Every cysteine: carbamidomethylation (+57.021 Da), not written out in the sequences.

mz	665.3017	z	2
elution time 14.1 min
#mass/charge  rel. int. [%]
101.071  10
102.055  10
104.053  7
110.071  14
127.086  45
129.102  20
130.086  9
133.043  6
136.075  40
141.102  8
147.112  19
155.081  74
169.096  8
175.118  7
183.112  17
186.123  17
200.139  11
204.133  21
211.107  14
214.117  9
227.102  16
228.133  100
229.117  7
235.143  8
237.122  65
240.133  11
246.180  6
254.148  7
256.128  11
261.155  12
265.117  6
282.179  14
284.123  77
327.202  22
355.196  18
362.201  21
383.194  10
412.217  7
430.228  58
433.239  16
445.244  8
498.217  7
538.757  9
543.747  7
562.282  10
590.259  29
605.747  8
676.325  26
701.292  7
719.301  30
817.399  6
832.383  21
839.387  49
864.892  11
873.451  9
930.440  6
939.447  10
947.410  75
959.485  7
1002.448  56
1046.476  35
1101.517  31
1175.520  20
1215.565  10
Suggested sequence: GPEVDIECPEGK
Est. probability: 0.99
Mods: only the fixed ones | Theoretical neutral mass: 1328.5918 Da | Mass error: -2.2 ppm | Cleavages seen: 9 of 11 | Organism: Canis lupus | Neutral mass: 1328.589 Da | Order not shown by the fragments: G1-P2, P9-E10
Explained peaks:
147.112,y1
204.133,y2
430.228,y4
590.259,y5
719.301,y6
832.383,y7
947.410,y8
1046.476,y9
1175.520,y10
155.081,b2
284.123,b3
383.194,b4
498.217,b5
129.102,y1-H2O
130.086,y1-NH3
186.123,y2-H2O
412.217,y4-H2O
701.292,y6-H2O
127.086,a2
256.128,a3
355.196,a4
211.107,internal EV-H2O
227.102,internal PE
229.117,internal EV
102.055,imm E
133.043,imm C(cam)
Likely also present: INVYYNEATGGK, charge 2, m/z 664.82; its peaks: b2 228.133, y3 261.155, b3 327.202, y4 362.201, y5 433.239, y6 562.282, y7 676.325, y8 839.387, y9 1002.448, y10 1101.517, y11 1215.565

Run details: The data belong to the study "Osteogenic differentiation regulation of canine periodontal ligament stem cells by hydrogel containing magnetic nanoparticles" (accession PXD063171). The biological source of the sample is Canis lupus lupus. Experimental condition: material: periodontal ligament stem cells. Protease for the digest: trypsin. Acquisition instrument: Q Exactive.